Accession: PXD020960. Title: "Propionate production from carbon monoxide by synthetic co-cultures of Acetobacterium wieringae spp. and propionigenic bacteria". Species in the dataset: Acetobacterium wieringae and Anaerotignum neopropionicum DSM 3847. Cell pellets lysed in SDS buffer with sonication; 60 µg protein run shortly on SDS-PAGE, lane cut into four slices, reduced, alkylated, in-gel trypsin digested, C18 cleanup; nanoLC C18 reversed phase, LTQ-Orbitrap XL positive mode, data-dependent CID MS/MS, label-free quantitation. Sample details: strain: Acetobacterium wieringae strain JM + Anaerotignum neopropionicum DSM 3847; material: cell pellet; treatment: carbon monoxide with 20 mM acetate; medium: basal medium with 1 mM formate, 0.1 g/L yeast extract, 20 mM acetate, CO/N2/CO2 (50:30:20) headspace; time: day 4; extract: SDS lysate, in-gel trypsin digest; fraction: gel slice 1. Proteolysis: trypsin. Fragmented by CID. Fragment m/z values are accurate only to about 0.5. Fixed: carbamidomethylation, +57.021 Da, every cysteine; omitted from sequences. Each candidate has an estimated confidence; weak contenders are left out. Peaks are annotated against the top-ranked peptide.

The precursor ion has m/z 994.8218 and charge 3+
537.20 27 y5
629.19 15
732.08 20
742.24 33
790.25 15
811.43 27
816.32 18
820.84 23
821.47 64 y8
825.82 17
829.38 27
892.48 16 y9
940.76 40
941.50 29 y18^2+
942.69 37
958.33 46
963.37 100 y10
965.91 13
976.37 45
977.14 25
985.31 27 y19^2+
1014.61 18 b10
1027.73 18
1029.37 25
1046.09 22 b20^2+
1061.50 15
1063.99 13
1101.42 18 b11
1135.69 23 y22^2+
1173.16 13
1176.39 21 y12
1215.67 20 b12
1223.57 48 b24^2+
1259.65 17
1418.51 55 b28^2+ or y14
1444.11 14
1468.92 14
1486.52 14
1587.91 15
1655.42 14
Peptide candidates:
1. AALNEITSTLSNTM(+15.99)TEINVAAGQVDM(+15.99)GAK - 0.90
Precursor mass error: +3.8 ppm
Backbone bonds with an ion: 9 of 28
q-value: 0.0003
Source protein: HAMP domain-containing protein (FXB42_10060, A0A5D0WLL8)
Protein's organism: Acetobacterium wieringae
Residues whose order the peaks leave open: A1-T7, S8-L10, T13-I17, N18-V19, G22-V24, D25-K29